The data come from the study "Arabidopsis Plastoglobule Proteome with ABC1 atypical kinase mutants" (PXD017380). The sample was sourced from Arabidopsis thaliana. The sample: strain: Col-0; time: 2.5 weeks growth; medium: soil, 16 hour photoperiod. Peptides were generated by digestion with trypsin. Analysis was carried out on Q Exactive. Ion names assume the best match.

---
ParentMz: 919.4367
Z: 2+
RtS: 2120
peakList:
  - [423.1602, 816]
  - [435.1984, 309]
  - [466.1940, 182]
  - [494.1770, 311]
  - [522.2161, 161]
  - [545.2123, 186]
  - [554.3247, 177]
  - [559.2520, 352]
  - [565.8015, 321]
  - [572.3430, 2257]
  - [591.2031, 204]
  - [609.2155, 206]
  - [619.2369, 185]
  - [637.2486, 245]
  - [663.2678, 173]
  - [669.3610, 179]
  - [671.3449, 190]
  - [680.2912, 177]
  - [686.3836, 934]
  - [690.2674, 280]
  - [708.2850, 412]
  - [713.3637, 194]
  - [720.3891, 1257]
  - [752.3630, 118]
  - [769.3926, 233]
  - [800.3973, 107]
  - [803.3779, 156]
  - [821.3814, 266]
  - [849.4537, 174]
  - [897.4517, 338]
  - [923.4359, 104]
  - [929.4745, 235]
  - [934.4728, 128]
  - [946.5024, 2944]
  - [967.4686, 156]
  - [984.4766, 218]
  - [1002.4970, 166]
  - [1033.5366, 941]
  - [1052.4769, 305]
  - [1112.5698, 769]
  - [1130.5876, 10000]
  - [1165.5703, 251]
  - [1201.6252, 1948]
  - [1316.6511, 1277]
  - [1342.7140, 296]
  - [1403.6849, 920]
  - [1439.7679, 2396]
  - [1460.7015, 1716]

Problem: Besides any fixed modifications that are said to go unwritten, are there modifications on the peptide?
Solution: Modifications to report: none.

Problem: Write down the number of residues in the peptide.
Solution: Residues: 17.

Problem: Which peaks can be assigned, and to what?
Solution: 572.3430 y5+; 686.3836 y6+ +N; 849.4537 y7+ +Y; 946.5024 y8+ +P; 1033.5366 y9+ +S; 1130.5876 y10+ +P; 565.8015 y10++; 1201.6252 y11+ +A; 1316.6511 y12+ +D; 1403.6849 y13+ +S; 1460.7015 y14+ +G; 522.2161 b5+; 637.2486 b6+ +D; 708.2850 b7+ +A; 669.3610 y6-NH3+; 929.4745 y8-NH3+; 1112.5698 y10-H2O+; 803.3779 y15-H2O++; 619.2369 b6-H2O+; 680.2912 a7+; 559.2520 internal PSPYN; 713.3637 internal PYNPLQ

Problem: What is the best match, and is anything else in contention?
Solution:
  DVYGSDAPSPYNPLQSK [almost certain, 99%]